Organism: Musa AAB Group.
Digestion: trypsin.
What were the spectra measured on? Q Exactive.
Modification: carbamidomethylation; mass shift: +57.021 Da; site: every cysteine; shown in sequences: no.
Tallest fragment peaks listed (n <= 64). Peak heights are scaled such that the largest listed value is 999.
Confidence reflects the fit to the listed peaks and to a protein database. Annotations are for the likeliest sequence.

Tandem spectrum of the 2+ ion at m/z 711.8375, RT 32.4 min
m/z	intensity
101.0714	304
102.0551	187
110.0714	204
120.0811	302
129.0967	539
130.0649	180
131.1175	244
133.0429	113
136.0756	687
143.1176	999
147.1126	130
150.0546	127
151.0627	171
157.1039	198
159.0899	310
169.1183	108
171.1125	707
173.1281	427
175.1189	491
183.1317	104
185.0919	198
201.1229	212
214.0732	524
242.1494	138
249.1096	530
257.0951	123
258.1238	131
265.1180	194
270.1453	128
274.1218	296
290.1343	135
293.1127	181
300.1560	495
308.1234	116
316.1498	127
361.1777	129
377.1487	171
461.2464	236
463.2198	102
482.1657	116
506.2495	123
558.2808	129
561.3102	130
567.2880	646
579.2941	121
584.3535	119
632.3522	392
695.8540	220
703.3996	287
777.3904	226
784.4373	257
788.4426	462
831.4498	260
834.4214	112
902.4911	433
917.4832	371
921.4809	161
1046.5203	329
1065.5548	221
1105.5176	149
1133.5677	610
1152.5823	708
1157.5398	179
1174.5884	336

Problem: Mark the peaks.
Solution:
y1 175.1189
y4 561.3102
y5 632.3522
y7 788.4426
y8 917.4832
y9 1046.5203
y10 1174.5884
b3 377.1487
b2-64 185.0919
imm. Q 101.0714
imm. E 102.0551
imm. W 159.0899

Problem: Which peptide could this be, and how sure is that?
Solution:
  TM(+15.99)QEEGVASLWR | 99%
Probably mixed in: AVEYLYSGIPDHAEAAPVAR [z=3] - b2 171.1125, b3 300.1560, b4 463.2198, y6 584.3535, y11 1133.5677